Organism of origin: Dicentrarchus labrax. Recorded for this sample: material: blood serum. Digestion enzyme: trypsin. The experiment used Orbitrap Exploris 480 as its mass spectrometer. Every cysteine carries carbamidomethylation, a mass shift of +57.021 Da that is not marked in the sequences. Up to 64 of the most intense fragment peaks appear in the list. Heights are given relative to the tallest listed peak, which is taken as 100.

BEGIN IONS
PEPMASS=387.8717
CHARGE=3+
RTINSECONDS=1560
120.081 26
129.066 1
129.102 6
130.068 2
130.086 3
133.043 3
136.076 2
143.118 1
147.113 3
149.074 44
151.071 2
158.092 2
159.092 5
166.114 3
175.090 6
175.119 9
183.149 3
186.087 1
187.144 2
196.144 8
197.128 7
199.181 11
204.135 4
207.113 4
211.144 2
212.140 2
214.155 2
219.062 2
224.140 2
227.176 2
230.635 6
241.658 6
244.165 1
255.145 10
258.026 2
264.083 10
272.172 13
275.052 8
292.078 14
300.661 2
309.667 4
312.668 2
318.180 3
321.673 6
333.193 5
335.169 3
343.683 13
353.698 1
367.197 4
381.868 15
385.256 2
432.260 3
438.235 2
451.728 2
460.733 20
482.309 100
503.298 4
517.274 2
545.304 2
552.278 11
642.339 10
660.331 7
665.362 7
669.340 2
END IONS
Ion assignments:
* 120.081 = imm. F
* 158.092 = y1-NH3
* 166.114 = y2^2
* 175.119 = y1
* 214.155 = a2
* 224.140 = b2-H2O
* 230.635 = y3^2
* 335.169 = y5-NH3^2
* 343.683 = y5^2
* 381.868 = p-H2O^3
* 451.728 = y7-H2O^2
* 460.733 = y7^2
* 517.274 = y8^2
Suggested sequence: QLFSPEERR [99%]
Modified residues: none
Precursor error: -0.5 ppm
Matched intensity: 22%
Bonds covered: 6 of 8
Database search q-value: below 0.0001
From protein: Serpin domain-containing protein (serpinf2a, A0A8C4DNB5)
Protein positions: 61-69
Measured neutral mass: 1160.593 Da
Residues whose order the peaks leave open: F3-S4, P5-E6